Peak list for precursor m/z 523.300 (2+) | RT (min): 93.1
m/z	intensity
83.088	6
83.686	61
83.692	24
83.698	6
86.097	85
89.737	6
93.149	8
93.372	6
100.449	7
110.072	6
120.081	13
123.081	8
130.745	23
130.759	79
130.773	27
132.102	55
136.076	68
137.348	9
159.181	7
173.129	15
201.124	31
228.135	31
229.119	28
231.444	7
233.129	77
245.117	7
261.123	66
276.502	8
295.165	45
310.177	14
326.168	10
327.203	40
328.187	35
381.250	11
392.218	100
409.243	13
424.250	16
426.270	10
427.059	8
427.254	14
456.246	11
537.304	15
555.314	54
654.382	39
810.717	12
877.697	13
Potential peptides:
1. EVVVQVPYL: 99%
Elemental formula: C50H80N10O14
Bond coverage: 7 of 8
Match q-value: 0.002
Protein's organism: Homo sapiens
Measured neutral mass: 1044.585 Da
Order not fixed by the main ion series: E1-V2
Marked peaks:
83.088	6	n/a
83.686	61	n/a
83.692	24	n/a
83.698	6	n/a
86.097	85	immonium L/I
89.737	6	n/a
93.149	8	n/a
93.372	6	n/a
100.449	7	n/a
110.072	6	n/a
120.081	13	n/a
123.081	8	n/a
130.745	23	n/a
130.759	79	n/a
130.773	27	n/a
132.102	55	y1
136.076	68	immonium Y
137.348	9	n/a
159.181	7	n/a
173.129	15	n/a
201.124	31	a2
228.135	31	internal VQ
229.119	28	b2
231.444	7	n/a
233.129	77	internal PY-CO
245.117	7	n/a
261.123	66	internal PY
276.502	8	n/a
295.165	45	y2
310.177	14	b3-H2O
326.168	10	n/a
327.203	40	internal VVQ
328.187	35	b3
381.250	11	n/a
392.218	100	y3
409.243	13	b4-H2O
424.250	16	n/a
426.270	10	internal VVVQ
427.059	8	n/a
427.254	14	b4
456.246	11	n/a
537.304	15	b5-H2O
555.314	54	b5
654.382	39	b6
810.717	12	n/a
877.697	13	n/a

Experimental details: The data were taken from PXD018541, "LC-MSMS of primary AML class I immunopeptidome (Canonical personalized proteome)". The sample originates from Homo sapiens. The workflow contained no protease digestion step. Acquisition was done on Q Exactive HF.